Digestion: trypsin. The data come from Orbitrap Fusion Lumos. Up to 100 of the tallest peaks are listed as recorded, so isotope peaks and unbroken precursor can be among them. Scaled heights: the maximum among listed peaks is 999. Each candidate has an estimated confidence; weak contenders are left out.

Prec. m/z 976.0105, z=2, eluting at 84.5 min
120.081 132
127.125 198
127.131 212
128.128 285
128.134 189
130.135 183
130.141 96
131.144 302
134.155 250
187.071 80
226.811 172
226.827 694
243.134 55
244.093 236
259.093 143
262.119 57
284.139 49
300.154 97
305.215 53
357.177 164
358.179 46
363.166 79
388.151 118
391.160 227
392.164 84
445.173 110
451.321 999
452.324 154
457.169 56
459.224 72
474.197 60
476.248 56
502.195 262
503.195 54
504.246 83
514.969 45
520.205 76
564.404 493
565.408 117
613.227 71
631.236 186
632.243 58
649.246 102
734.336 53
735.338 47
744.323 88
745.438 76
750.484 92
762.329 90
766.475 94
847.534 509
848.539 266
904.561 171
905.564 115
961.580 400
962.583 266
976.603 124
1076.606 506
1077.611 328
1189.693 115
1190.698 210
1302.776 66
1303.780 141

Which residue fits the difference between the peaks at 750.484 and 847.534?
Subtraction gives 97.050, which matches the residue mass of proline (P) (97.053).

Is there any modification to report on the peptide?
Yes, it has a TMTpro tag on K15.

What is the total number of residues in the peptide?
Residue count: 15.

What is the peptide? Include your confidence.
{"EEFGGELIDGGPWLK[TMTpro]": 0.99}

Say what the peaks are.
{"451.321": "y1+", "847.534": "y4+", "1076.606": "y7+", "564.404": "y2+", "961.580": "y6+", "1077.611": "y7+ isotope", "131.144": "reporter", "128.128": "reporter", "848.539": "y4+ isotope", "962.583": "y6+ isotope", "502.195": "b5-H2O+", "134.155": "reporter", "244.093": "internal GGE", "391.160": "internal EFGG", "127.131": "reporter", "127.125": "reporter", "128.134": "reporter", "631.236": "b6-H2O+", "130.135": "reporter", "904.561": "y5+", "357.177": "internal GGEL", "452.324": "y1+ isotope", "259.093": "b2+", "120.081": "Imm-F", "388.151": "b3-H2O+", "565.408": "y2+ isotope", "1189.693": "y8+", "905.564": "y5+ isotope", "445.173": "b4-H2O+", "649.246": "b6+", "300.154": "internal GEL", "130.141": "reporter", "750.484": "y3+", "762.329": "b7+", "744.323": "b7-H2O+", "392.164": "internal EFGG isotope", "187.071": "internal GE", "520.205": "b5+", "1302.776": "y9+", "632.243": "b6-H2O+ isotope", "262.119": "internal FGG", "243.134": "internal EL", "503.195": "b5-H2O+ isotope", "734.336": "a7+", "305.215": "whole tag", "284.139": "internal PW", "735.338": "a7+ isotope", "358.179": "internal GGEL isotope"}

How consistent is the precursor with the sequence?
m/z calculated: 976.0102. Resulting error: +0.3 ppm.

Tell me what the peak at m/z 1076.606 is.
m/z 1076.606 is identified as y7+, representing the last 7 residues (DGGPWLK), charge 1+.